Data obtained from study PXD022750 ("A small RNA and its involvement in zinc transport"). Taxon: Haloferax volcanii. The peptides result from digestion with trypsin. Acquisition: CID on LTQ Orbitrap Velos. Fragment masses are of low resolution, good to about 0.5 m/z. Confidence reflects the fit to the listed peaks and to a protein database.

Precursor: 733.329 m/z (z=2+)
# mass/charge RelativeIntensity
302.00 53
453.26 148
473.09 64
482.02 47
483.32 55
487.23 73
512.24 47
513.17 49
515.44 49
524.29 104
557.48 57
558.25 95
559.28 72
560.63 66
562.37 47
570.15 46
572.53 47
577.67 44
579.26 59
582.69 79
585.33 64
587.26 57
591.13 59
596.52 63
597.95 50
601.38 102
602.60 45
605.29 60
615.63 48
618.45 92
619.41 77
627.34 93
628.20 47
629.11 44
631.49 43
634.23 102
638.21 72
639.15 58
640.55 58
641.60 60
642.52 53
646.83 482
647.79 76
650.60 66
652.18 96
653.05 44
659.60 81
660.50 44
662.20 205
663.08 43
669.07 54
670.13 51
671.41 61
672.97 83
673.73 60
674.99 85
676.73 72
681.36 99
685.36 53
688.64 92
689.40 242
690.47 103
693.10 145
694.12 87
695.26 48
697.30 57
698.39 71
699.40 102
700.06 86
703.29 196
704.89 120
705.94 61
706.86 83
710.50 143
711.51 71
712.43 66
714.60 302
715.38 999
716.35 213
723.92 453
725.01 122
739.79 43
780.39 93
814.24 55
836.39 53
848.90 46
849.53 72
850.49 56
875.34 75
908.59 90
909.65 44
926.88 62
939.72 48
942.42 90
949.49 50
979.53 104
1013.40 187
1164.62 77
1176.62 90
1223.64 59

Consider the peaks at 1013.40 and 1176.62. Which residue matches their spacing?
The separation is 163.22, consistent with tyrosine (Y) at residue mass 163.06.

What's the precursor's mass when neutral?
Neutral mass: 1464.643 Da; formula: (m/z − 1.00728) × 2.

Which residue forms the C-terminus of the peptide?
Arginine, i.e. R.

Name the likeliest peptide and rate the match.
[+42.0106]-MQGQAQQQAYDR - near certain

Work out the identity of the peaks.
y11++ at 646.83, precursor-H2O++ at 723.92, b9 at 1013.40, y3 at 453.26, y8 at 979.53, y4 at 524.29, y5-H2O at 634.23, b5 at 558.25, y6 at 780.39, y7 at 908.59, b10 at 1176.62, b8 at 942.42, y10 at 1164.62, b4 at 487.23, y7 iso1 at 909.65

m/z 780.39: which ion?
At m/z 780.39 the ion is y6, which denotes the last 6 residues (QQAYDR), charge 1+.